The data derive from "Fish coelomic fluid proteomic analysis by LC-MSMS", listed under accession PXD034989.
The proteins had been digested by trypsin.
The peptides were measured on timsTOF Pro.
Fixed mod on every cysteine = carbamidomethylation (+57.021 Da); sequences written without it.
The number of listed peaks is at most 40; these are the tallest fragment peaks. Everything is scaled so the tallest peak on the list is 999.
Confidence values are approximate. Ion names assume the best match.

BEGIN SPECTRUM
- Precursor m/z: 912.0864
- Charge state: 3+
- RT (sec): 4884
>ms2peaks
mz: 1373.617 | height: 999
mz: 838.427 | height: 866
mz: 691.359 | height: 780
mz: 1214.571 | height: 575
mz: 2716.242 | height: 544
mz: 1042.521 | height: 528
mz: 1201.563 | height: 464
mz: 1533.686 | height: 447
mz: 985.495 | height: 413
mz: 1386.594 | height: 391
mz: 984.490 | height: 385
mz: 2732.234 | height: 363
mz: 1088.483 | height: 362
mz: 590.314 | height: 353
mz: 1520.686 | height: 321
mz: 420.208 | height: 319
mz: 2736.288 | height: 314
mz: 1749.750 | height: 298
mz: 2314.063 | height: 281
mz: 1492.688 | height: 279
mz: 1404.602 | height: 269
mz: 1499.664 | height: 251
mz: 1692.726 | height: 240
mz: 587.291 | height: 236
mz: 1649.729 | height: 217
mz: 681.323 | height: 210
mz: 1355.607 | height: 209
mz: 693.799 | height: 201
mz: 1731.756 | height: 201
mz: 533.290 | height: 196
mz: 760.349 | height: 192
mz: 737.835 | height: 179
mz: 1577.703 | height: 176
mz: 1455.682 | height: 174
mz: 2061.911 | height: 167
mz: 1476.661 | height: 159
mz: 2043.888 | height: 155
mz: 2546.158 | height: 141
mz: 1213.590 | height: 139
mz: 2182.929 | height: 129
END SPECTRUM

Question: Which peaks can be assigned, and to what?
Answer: {"y4": 420.208, "y5": 533.290, "y6": 590.314, "y7": 691.359, "y8": 838.427, "y9": 985.495, "y10": 1042.521, "y12": 1214.571, "y13++": 681.323, "y14": 1476.661, "y15": 1533.686, "y25": 2546.158, "b11": 1088.483, "b12": 1201.563, "b14": 1373.617, "b15": 1520.686, "b16": 1577.703, "b17": 1692.726, "b18": 1749.750, "b20": 2043.888, "b14-H2O": 1355.607, "b18-H2O": 1731.756, "a15": 1492.688}

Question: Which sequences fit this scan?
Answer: STTSLTHSTDGLGDFGDGFFTGLGTDK (near certain)